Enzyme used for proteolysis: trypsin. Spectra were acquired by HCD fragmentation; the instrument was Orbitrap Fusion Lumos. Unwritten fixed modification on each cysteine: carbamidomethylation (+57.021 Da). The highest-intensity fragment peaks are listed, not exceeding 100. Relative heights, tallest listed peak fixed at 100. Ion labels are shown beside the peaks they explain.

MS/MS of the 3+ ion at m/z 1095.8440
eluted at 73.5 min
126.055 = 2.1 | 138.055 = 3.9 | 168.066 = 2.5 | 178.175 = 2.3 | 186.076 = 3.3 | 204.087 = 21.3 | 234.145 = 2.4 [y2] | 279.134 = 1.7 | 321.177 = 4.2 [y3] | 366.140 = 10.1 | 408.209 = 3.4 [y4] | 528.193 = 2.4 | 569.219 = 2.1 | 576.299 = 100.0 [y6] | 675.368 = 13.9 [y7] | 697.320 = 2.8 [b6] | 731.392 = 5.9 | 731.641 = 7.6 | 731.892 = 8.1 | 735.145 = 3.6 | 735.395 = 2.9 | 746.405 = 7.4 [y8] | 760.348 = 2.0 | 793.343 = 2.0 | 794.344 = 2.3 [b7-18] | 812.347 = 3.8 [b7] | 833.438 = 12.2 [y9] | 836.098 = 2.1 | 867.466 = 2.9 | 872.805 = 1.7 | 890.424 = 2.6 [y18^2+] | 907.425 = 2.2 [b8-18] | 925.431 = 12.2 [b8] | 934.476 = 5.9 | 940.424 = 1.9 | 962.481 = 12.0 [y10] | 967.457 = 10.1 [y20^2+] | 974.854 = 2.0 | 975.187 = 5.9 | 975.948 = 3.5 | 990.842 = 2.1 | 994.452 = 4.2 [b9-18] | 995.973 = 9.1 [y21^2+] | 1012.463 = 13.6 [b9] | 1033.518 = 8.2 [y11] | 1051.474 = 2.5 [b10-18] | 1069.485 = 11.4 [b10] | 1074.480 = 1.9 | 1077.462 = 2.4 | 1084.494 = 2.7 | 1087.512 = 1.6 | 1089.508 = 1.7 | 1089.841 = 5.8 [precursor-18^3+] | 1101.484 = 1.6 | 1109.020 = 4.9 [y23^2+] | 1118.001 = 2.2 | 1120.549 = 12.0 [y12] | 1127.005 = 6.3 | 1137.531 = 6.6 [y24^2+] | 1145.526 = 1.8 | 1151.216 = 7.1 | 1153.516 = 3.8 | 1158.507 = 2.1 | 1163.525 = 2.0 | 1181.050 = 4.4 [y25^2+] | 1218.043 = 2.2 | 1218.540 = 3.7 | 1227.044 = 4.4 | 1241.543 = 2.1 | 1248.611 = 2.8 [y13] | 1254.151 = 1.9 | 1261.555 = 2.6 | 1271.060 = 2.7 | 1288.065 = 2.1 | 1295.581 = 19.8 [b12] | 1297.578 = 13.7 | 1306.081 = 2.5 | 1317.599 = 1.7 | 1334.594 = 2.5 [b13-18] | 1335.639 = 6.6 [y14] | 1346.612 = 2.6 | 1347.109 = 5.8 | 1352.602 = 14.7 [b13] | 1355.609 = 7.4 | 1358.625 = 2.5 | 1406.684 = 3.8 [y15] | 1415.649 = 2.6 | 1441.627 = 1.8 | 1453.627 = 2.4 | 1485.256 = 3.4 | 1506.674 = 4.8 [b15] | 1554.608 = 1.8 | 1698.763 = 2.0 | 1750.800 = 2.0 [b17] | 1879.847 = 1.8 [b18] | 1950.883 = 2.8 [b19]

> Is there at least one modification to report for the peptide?
No.

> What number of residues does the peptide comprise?
33 residues.

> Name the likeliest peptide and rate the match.
FPTSTYDLSGPEGPGPFEASQSAESAVPASSSK (confidence 95%)

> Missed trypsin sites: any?
No missed cleavages.

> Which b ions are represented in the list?
b6, b7, b8, b9, b10, b12, b13, b15, b17, b18 and b19.

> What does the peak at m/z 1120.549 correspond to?
That's y12 at m/z 1120.549, in other words the last 12 residues (SAESAVPASSSK), charge 1+.